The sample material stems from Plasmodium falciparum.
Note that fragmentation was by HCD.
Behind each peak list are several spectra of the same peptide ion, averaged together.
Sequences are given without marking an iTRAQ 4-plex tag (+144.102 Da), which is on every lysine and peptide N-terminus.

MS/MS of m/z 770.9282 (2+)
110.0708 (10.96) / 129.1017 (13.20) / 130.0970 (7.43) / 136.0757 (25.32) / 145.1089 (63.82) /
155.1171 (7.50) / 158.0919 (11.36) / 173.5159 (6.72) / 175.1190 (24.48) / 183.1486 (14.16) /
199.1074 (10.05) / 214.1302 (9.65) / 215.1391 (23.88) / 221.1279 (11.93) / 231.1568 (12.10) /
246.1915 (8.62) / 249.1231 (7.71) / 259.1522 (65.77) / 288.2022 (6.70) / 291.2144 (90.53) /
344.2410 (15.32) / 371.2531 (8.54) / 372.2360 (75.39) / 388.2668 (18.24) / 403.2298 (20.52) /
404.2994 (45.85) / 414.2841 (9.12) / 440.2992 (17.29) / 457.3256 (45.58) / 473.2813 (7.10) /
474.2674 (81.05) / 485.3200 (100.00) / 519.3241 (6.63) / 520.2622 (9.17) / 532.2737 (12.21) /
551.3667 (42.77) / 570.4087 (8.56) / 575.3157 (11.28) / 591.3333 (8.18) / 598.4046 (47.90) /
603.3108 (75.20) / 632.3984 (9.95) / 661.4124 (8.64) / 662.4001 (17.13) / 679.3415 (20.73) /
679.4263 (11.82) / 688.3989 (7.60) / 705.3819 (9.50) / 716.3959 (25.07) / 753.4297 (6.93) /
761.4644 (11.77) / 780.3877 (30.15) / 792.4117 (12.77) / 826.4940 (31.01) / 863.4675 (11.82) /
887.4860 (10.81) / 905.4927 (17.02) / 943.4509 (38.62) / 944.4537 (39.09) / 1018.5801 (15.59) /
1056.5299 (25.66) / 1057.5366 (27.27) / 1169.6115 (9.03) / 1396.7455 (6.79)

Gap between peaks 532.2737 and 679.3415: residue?
Peak-to-peak difference 147.0678; matches phenylalanine (F), residue mass 147.0684.

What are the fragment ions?
136.0757  imm Y
145.1089  tag ion
158.0919  y1-NH3
175.1190  y1
221.1279  internal TF-CO
231.1568  a1
249.1231  internal TF
259.1522  b1
344.2410  a2
372.2360  b2
403.2298  y3
457.3256  a3
485.3200  b3
520.2622  y8-NH3 2+
532.2737  y4
570.4087  a4
598.4046  b4
679.3415  y5
761.4644  b5
780.3877  y6
943.4509  y7
944.4537  y7 isotope
1056.5299  y8
1057.5366  y8 isotope
1169.6115  y9

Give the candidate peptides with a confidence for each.
#1 NLLLYTFELDR	99%